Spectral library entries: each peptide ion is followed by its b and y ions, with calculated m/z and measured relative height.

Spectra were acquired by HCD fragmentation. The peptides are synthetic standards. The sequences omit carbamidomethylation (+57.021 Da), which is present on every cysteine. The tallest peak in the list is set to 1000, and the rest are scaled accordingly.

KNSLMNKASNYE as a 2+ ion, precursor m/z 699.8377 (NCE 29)
> 148.060  205 = y1
> 243.145  478 = b2
> 311.124  1000 = y2
> 330.177  159 = b3
> 425.167  91 = y3
> 443.261  205 = b4
> 444.242  45 = b8^2
> 487.758  227 = b9^2
> 512.199  91 = y4
> 544.779  273 = b10^2
> 574.302  273 = b5
> 583.236  68 = y5
> 626.311  432 = b11^2
> 688.345  159 = b6
> 711.331  182 = y6
> 816.440  159 = b7
> 825.374  205 = y7
> 887.477  136 = b8
> 956.414  227 = y8
> 974.509  114 = b9
> 1069.498  91 = y9
> 1088.552  114 = b10
> 1156.530  159 = y10
> 1270.573  23 = y11

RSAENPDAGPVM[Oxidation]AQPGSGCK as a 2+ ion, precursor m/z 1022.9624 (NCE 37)
> 147.113  40 = y1
> 307.143  100 = y2
> 364.165  130 = y3
> 444.220  110 = b4
> 451.197  110 = y4
> 498.231  30 = b10^2
> 508.218  90 = y5
> 547.765  20 = b11^2
> 558.263  140 = b5
> 605.271  1000 = y6
> 621.283  20 = b12^2
> 655.316  30 = b6
> 733.330  20 = y7
> 770.343  440 = b7
> 804.367  40 = y8
> 841.380  100 = b8
> 898.401  170 = b9
> 951.402  20 = y9
> 995.454  10 = b10
> 1094.522  90 = b11
> 1147.523  10 = y11
> 1204.545  10 = y12
> 1241.558  20 = b12
> 1275.582  20 = y13
> 1312.595  30 = b13
> 1440.654  100 = b14

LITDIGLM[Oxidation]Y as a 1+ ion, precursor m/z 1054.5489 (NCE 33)
> 227.175  530 = b2
> 328.223  110 = b3
> 329.117  940 = y2
> 442.201  170 = y3
> 443.250  1000 = b4
> 499.222  130 = y4
> 556.334  100 = b5
> 612.306  160 = y5
> 613.356  530 = b6
> 726.440  160 = b7
> 828.381  30 = y7
> 873.475  50 = b8

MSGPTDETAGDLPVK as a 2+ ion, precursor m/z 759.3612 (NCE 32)
> 147.113  230 = y1
> 219.080  100 = b2
> 246.181  80 = y2
> 276.101  50 = b3
> 343.234  1000 = y3
> 373.154  10 = b4
> 456.318  550 = y4
> 474.202  30 = b5
> 571.345  70 = y5
> 589.229  50 = b6
> 621.814  520 = y12^2
> 628.366  360 = y6
> 650.325  140 = y13^2
> 693.841  40 = y14^2
> 699.404  420 = y7
> 718.271  20 = b7
> 800.451  620 = y8
> 929.494  390 = y9
> 1044.521  480 = y10
> 1062.404  40 = b11
> 1145.568  350 = y11
> 1175.489  20 = b12
> 1242.621  110 = y12
> 1299.643  150 = y13
> 1386.675  120 = y14

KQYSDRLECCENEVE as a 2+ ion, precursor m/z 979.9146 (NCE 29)
> 148.060  50 = y1
> 247.129  80 = y2
> 257.161  50 = b2
> 420.224  30 = b3
> 490.214  10 = y4
> 590.774  10 = b9^2
> 622.283  40 = b5
> 670.790  50 = b10^2
> 726.790  20 = y11^2
> 735.311  140 = b11^2
> 792.333  320 = b12^2
> 856.854  1000 = b13^2
> 891.468  30 = b7
> 906.388  520 = b14^2
> 1020.511  120 = b8
> 1180.542  20 = b9
> 1337.546  20 = y10
> 1469.615  30 = b11

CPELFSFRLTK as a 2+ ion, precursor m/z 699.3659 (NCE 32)
> 147.113  120 = y1
> 248.160  80 = y2
> 258.091  230 = b2
> 361.245  40 = y3
> 387.133  910 = b3
> 449.761  40 = y7^2
> 500.217  210 = b4
> 506.303  60 = y8^2
> 517.346  70 = y4
> 519.247  30 = b8^2
> 570.824  110 = y9^2
> 575.789  30 = b9^2
> 619.351  470 = y10^2
> 626.313  130 = b10^2
> 647.286  40 = b5
> 664.414  150 = y5
> 751.446  550 = y6
> 898.515  1000 = y7
> 1011.599  480 = y8
> 1037.487  40 = b8
> 1140.641  360 = y9
> 1150.571  50 = b9
> 1237.694  80 = y10
> 1251.619  40 = b10

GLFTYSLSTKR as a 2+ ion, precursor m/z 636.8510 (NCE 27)
> 171.113  170 = b2
> 175.119  100 = y1
> 303.214  30 = y2
> 318.181  220 = b3
> 346.208  20 = y6^2
> 404.262  70 = y3
> 419.229  190 = b4
> 427.740  110 = y7^2
> 478.264  380 = y8^2
> 491.294  250 = y4
> 551.798  1000 = y9^2
> 582.292  30 = b5
> 604.378  200 = y5
> 608.340  60 = y10^2
> 669.324  20 = b6
> 691.410  670 = y6
> 854.473  520 = y7
> 955.521  480 = y8
> 1102.589  170 = y9

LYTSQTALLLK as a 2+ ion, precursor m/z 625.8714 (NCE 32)
> 147.113  200 = y1
> 260.197  210 = y2
> 277.155  430 = b2
> 373.281  180 = y3
> 378.202  100 = b3
> 393.758  10 = y7^2
> 486.365  140 = y4
> 487.798  10 = y9^2
> 557.402  130 = y5
> 569.329  30 = y10^2
> 658.450  280 = y6
> 694.341  10 = b6
> 765.378  20 = b7
> 786.508  190 = y7
> 873.540  470 = y8
> 878.462  20 = b8
> 974.588  1000 = y9
> 1137.651  150 = y10

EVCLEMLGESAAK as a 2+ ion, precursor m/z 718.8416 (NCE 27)
> 147.113  70 = y1
> 218.150  70 = y2
> 229.118  120 = b2
> 289.187  60 = y3
> 376.219  150 = y4
> 389.149  290 = b3
> 502.233  60 = b4
> 505.262  80 = y5
> 562.283  770 = y6
> 604.786  260 = y11^2
> 631.276  100 = b5
> 675.367  480 = y7
> 762.316  60 = b6
> 806.408  780 = y8
> 875.400  30 = b7
> 935.450  1000 = y9
> 1048.534  520 = y10
> 1208.565  500 = y11

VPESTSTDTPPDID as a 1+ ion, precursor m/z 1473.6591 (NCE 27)
> 514.251  10 = b5
> 556.261  1000 = y5
> 601.283  20 = b6
> 657.309  110 = y6
> 702.330  30 = b7
> 772.336  10 = y7
> 817.357  220 = b8
> 873.384  20 = y8
> 918.405  360 = b9
> 960.416  30 = y9
> 1015.458  40 = b10
> 1227.538  100 = b12
> 1340.622  140 = b13
> 1374.591  20 = y13

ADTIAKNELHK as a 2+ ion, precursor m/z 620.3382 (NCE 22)
> 147.113  138 = y1
> 284.172  138 = y2
> 288.119  121 = b3
> 397.256  138 = y3
> 401.203  86 = b4
> 472.240  86 = b5
> 476.782  86 = y8^2
> 526.298  34 = y4
> 527.306  1000 = y9^2
> 547.285  414 = b10^2
> 640.341  155 = y5
> 768.436  138 = y6
> 839.473  328 = y7
> 843.421  121 = b8
> 952.557  52 = y8
> 956.505  172 = b9
> 1053.605  34 = y9
> 1093.564  138 = b10

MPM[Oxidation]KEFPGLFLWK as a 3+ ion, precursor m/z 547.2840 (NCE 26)
> 147.113  100 = y1
> 297.176  60 = y4^2
> 333.192  130 = y2
> 390.675  110 = b6^2
> 430.755  530 = y7^2
> 439.201  50 = b7^2
> 446.276  80 = y3
> 467.712  30 = b8^2
> 524.254  60 = b9^2
> 593.345  190 = y4
> 597.788  50 = b10^2
> 632.858  60 = y10^2
> 706.376  150 = y11^2
> 754.902  1000 = y12^2
> 763.450  230 = y6
> 780.342  150 = b6
> 860.503  370 = y7
> 1007.571  60 = y8
> 1136.614  30 = y9
> 1264.709  60 = y10

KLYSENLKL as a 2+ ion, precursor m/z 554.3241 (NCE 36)
> 132.102  133 = y1
> 242.186  600 = b2
> 260.197  1000 = y2
> 373.281  133 = y3
> 405.250  200 = b3
> 487.324  200 = y4
> 492.282  67 = b4
> 616.366  67 = y5
> 621.324  267 = b5
> 703.398  267 = y6
> 735.367  467 = b6
> 848.451  600 = b7
> 866.462  867 = y7
> 979.546  333 = y8

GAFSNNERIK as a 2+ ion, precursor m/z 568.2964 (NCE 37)
> 129.066  170 = b2
> 147.113  130 = y1
> 260.197  50 = y2
> 276.134  140 = b3
> 330.195  20 = y5^2
> 363.166  40 = b4
> 387.217  80 = y6^2
> 416.298  200 = y3
> 430.733  290 = y7^2
> 504.267  260 = y8^2
> 539.786  40 = y9^2
> 545.341  150 = y4
> 659.383  300 = y5
> 773.426  450 = y6
> 860.458  1000 = y7
> 876.396  70 = b8
> 1007.527  200 = y8